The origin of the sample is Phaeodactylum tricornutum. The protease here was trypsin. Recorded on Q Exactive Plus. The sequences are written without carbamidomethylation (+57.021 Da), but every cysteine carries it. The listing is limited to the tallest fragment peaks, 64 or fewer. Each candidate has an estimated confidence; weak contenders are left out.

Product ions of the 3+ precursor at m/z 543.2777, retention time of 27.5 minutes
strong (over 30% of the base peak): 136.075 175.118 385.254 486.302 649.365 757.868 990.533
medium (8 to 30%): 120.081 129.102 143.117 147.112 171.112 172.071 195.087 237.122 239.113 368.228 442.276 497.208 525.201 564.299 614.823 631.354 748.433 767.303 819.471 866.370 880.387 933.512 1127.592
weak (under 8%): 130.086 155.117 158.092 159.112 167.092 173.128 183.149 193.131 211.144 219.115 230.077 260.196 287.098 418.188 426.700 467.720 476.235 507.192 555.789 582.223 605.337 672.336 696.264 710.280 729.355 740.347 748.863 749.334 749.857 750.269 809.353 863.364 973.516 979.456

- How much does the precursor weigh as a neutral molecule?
  1626.811 Da, calculated as (m/z − 1.00728) × 3.

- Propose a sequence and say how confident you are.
  IGNDTHGNAVYTPLR
Conf.: 0.99

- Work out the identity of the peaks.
  136.075 imm(Y) | 143.117 a2 | 158.092 y1-NH3 | 167.092 int HG-CO | 171.112 b2 | 172.071 int GN | 175.118 y1 | 183.149 int PL-CO | 193.131 y3(2+) | 195.087 int HG | 211.144 int PL | 230.077 int ND | 239.113 int TH | 287.098 int GND | 368.228 y3-NH3 | 385.254 y3 | 486.302 y4 | 555.789 y10-NH3(2+) | 564.299 y10(2+) | 614.823 y11(2+) | 631.354 y5-H2O | 649.365 y5 | 672.336 y12(2+) | 729.355 y13(2+) | 748.433 y6 | 748.863 y14-H2O(2+) | 757.868 y14(2+) | 809.353 b8 | 819.471 y7 | 863.364 b9-NH3 | 880.387 b9 | 933.512 y8 | 973.516 y9-NH3 | 979.456 b10 | 990.533 y9 | 1127.592 y10

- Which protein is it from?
  inositol-3-phosphate synthase (PHATRDRAFT_45120, B7FWI9), residues 110 to 124.